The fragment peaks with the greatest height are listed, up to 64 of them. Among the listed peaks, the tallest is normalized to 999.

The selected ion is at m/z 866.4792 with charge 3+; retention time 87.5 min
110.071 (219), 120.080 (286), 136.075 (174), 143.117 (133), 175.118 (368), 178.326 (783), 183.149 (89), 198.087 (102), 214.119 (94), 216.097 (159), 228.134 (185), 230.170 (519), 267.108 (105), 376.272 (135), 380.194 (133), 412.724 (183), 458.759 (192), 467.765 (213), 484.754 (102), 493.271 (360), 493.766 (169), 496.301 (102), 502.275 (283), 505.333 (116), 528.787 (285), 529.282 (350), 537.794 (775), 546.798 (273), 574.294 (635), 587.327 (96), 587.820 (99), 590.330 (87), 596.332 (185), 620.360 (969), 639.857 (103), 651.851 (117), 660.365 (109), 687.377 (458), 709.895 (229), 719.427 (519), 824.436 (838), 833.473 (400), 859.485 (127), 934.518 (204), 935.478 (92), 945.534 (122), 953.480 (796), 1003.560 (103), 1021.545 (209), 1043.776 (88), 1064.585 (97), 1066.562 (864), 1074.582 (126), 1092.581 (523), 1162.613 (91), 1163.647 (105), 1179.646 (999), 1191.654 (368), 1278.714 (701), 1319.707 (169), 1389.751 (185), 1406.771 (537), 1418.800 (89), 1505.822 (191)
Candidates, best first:
* K(tmt)FDVNTSAVQVLIEHIGNLDR - very strong, 99%
Mods: a TMT 6/10/11-plex tag on K1; Calculated mass: 2596.4176 Da; Precursor error: -0.7 ppm; Matched intensity: 81%; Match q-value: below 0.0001; Protein: Clathrin heavy chain 1 (CLTC, Q00610); Species: Homo sapiens; Order not fixed by the main ion series: K1-F2, G17-D20
Ions assigned:
110.071 219 immonium H
120.080 286 immonium F
136.075 174 n/a
143.117 133 n/a
175.118 368 y1
178.326 783 n/a
183.149 89 n/a
198.087 102 internal NT-H2O
214.119 94 internal VN
216.097 159 internal NT
228.134 185 internal VQ
230.170 519 cleaved tag
267.108 105 internal EH
376.272 135 n/a
380.194 133 internal IEH
412.724 183 y7^2
458.759 192 b6-H2O^2
467.765 213 b6^2
484.754 102 n/a
493.271 360 n/a
493.766 169 n/a
496.301 102 n/a
502.275 283 b7-H2O^2
505.333 116 b2
528.787 285 n/a
529.282 350 n/a
537.794 775 b8-H2O^2
546.798 273 b8^2
574.294 635 y5
587.327 96 b9-H2O^2
587.820 99 b9-NH3^2
590.330 87 y10^2
596.332 185 b9^2
620.360 969 b3
639.857 103 y11^2
651.851 117 b10-NH3^2
660.365 109 b10^2
687.377 458 y6
709.895 229 b11^2
719.427 519 b4
824.436 838 y7
833.473 400 b5
859.485 127 n/a
934.518 204 b6
935.478 92 n/a
945.534 122 n/a
953.480 796 y8
1003.560 103 n/a
1021.545 209 b7
1043.776 88 n/a
1064.585 97 a8
1066.562 864 y9
1074.582 126 b8-H2O
1092.581 523 b8
1162.613 91 y10-NH3
1163.647 105 n/a
1179.646 999 y10
1191.654 368 b9
1278.714 701 y11
1319.707 169 b10
1389.751 185 y12-NH3
1406.771 537 y12
1418.800 89 n/a
1505.822 191 n/a

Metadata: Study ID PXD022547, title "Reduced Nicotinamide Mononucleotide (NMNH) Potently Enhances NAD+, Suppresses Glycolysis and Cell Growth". The biological source of the sample is Homo sapiens. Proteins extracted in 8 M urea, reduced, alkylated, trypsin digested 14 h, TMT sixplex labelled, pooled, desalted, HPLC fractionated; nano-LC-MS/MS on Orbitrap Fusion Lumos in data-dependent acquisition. Digestion was done with trypsin. Peptides were fragmented with HCD and the spectra were recorded on Orbitrap Fusion Lumos.